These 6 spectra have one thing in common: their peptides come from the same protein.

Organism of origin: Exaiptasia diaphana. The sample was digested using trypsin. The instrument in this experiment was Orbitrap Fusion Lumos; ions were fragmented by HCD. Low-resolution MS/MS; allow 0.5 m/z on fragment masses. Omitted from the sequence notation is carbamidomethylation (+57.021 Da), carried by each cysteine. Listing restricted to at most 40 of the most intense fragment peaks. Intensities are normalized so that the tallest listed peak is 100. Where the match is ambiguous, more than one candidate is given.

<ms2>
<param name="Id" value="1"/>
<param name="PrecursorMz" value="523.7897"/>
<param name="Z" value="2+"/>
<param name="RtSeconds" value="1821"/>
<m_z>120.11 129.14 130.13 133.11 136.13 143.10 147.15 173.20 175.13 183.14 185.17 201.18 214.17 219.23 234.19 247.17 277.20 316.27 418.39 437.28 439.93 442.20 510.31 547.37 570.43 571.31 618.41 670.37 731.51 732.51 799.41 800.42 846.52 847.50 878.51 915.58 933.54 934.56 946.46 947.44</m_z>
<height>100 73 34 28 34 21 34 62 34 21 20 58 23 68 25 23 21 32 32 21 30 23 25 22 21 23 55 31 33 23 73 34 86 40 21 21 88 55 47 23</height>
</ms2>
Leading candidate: LSDLAETGLK
Assignment confidence: almost certain, 99%
Assignments: 147.15 is y1, 418.39 is y4, 547.37 is y5, 618.41 is y6, 731.51 is y7, 846.52 is y8, 933.54 is y9, 201.18 is b2, 316.27 is b3, 129.14 is y1-H2O, 915.58 is y9-H2O, 183.14 is b2-H2O, 173.20 is a2, 847.50 is y8 iso1, 934.56 is y9 iso1

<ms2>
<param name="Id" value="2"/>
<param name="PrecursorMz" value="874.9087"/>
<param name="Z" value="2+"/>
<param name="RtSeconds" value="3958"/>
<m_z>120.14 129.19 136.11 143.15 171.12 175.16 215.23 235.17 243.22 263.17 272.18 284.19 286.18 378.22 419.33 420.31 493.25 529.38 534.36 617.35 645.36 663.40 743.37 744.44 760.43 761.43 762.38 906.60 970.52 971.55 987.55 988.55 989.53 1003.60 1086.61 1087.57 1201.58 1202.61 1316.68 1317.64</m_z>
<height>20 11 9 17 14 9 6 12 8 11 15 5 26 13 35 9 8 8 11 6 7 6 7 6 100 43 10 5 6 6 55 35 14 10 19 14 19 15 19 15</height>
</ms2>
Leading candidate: GLDFDDVNLPEDFPR
Assignment confidence: almost certain, 99%
Assignments: 175.16 is y1, 272.18 is y2, 419.33 is y3, 534.36 is y4, 760.43 is y6, 987.55 is y8, 1201.58 is y10, 1316.68 is y11, 171.12 is b2, 286.18 is b3, 989.53 is b9, 743.37 is y6-NH3, 970.52 is y8-NH3, 143.15 is a2, 1086.61 is y9 or b10, 120.14 is immonium F, 420.31 is y3 iso1, 761.43 is y6 iso1, 988.55 is y8 iso1, 1202.61 is y10 iso1, 1317.64 is y11 iso1

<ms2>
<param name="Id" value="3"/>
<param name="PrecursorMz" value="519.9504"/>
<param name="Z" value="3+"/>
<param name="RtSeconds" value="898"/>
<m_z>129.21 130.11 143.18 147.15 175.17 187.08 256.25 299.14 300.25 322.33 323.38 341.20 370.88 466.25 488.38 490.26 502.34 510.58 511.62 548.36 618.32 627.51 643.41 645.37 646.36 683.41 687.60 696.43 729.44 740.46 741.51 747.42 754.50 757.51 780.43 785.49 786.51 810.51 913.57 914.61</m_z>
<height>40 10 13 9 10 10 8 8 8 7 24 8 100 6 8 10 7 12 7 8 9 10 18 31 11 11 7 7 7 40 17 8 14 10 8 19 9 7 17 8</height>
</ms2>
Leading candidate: SPFRPTVKPAGDASK
Assignment confidence: almost certain, 99%
Assignments: 147.15 is y1, 548.36 is y6, 645.37 is y7, 323.38 is y7++, 687.60 is y13++, 488.38 is b4, 785.49 is b7, 913.57 is b8, 627.51 is b12++, 129.21 is y1-H2O, 618.32 is b12-H2O++, 646.36 is y7 iso1, 786.51 is b7 iso1, 914.61 is b8 iso1

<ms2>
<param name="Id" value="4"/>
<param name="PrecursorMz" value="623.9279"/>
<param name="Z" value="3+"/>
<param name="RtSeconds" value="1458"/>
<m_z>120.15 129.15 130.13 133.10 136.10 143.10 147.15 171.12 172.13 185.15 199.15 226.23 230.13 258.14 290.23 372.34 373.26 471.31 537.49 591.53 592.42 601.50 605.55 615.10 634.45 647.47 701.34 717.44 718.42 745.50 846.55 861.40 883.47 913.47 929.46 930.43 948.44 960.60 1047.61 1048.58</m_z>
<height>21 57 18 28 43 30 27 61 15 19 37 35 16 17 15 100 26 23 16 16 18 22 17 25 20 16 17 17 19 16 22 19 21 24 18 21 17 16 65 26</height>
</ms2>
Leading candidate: DNDDHTYSCQYVPQK
Assignment confidence: almost certain, 99%
Assignments: 147.15 is y1, 372.34 is y3, 471.31 is y4, 634.45 is y5, 230.13 is b2, 861.40 is b7, 948.44 is b8, 129.15 is y1-H2O, 258.14 is y2-NH3, 745.50 is y6-NH3, 930.43 is b8-H2O, 136.10 is immonium Y, 373.26 is y3 iso1

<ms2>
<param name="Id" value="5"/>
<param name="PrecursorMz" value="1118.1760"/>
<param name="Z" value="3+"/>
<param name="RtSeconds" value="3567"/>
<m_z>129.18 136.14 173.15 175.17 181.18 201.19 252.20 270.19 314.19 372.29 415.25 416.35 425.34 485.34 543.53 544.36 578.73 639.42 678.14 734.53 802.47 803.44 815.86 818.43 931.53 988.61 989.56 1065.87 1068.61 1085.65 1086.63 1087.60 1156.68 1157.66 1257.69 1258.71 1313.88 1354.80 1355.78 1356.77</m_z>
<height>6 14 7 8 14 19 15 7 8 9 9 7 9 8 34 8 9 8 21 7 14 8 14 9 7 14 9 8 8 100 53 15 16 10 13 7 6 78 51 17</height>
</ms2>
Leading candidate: AEITCQDNGDGSCNISYLPTAPGEYTIHIR
Assignment confidence: almost certain, 99%
Assignments: 175.17 is y1, 425.34 is y3, 639.42 is y5, 802.47 is y6, 931.53 is y7, 988.61 is y8, 1085.65 is y9, 543.53 is y9++, 1156.68 is y10, 1257.69 is y11, 1354.80 is y12, 678.14 is y12++, 734.53 is y13++, 815.86 is y14++, 201.19 is b2, 314.19 is b3, 415.25 is b4, 818.43 is b7, 1068.61 is y9-NH3, 173.15 is a2, 136.14 is immonium Y, 803.44 is y6 iso1, 1086.63 is y9 iso1, 1157.66 is y10 iso1, 1258.71 is y11 iso1, 1355.78 is y12 iso1

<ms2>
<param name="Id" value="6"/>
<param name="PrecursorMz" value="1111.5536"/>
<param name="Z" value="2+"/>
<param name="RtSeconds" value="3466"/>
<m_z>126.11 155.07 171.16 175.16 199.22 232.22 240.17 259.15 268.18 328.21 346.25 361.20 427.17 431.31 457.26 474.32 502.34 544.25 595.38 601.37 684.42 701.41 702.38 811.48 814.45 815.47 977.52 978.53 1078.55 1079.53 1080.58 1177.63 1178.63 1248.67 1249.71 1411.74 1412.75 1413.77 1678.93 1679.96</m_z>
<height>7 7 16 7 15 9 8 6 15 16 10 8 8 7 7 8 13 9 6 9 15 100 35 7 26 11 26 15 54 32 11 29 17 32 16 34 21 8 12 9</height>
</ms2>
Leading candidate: VVEESPGIYAVTYIPNEEGR
Assignment confidence: almost certain, 99%
Assignments: 175.16 is y1, 232.22 is y2, 361.20 is y3, 701.41 is y6, 814.45 is y7, 977.52 is y8, 1078.55 is y9, 1177.63 is y10, 1248.67 is y11, 1411.74 is y12, 1678.93 is y15, 199.22 is b2, 328.21 is b3, 457.26 is b4, 544.25 is b5, 811.48 is b8, 684.42 is y6-NH3, 171.16 is a2, 702.38 is y6 iso1, 815.47 is y7 iso1, 978.53 is y8 iso1, 1079.53 is y9 iso1, 1178.63 is y10 iso1, 1249.71 is y11 iso1, 1412.75 is y12 iso1, 1679.96 is y15 iso1

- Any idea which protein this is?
  Calponin-homology (CH) domain-containing protein (A0A913WYH0).